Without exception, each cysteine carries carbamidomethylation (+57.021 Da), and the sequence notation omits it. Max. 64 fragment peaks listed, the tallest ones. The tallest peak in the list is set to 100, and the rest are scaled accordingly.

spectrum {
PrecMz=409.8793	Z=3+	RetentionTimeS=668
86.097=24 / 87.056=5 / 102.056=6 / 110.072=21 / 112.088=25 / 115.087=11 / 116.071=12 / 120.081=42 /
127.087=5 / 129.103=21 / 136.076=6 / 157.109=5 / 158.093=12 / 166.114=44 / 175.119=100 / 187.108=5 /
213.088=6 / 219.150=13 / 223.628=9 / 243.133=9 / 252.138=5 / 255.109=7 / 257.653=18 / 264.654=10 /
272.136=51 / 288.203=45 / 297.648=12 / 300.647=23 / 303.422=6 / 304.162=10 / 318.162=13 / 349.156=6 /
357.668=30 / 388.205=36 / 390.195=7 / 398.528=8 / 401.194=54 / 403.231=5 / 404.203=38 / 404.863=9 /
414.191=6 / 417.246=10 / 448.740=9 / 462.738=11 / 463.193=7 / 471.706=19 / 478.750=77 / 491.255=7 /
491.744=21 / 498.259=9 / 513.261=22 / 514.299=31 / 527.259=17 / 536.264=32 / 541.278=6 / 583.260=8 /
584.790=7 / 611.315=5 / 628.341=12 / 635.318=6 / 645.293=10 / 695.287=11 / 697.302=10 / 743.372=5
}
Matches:
* RDGRDNPLER	99%
Modifications: none
Precursor mass error: +3.6 ppm
Share of listed intensity explained: 52%
Bonds covered: 8 of 9
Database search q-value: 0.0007
From protein: Peptidyl-prolyl cis-trans isomerase (ppiB, A0A0S4KTT3)
Taxon: Candidatus Nitrospira
Precursor neutral mass: 1226.616 Da
Order not shown by the fragments: G3-R4
Interpreted peaks:
y1 175.119
y8++ 478.750
b2 272.136
p-NH3+++ 404.203
y9++ 536.264
y4 514.299
b6++ 357.668
immonium R-NH3 112.088
immonium L/I 86.097
b5++ 300.647
y4++ 257.653
b9++ 527.259
y1-NH3 158.093
y5 628.341
b8++ 462.738
b6-NH3 697.302
y3 417.246
y2 304.162
b4++ 243.133
b5-NH3 583.260
b2-NH3 255.109
b6-NH3++ 349.156
immonium E 102.056
y5-NH3 611.315
immonium N 87.056
y1-H2O 157.109
y6 743.372

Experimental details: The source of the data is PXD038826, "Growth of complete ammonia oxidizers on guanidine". Species sampled: Candidatus Nitrospira inopinata. The protein sample was treated with trypsin for digestion. Peptides were fragmented with HCD and the spectra were recorded on Q Exactive HF.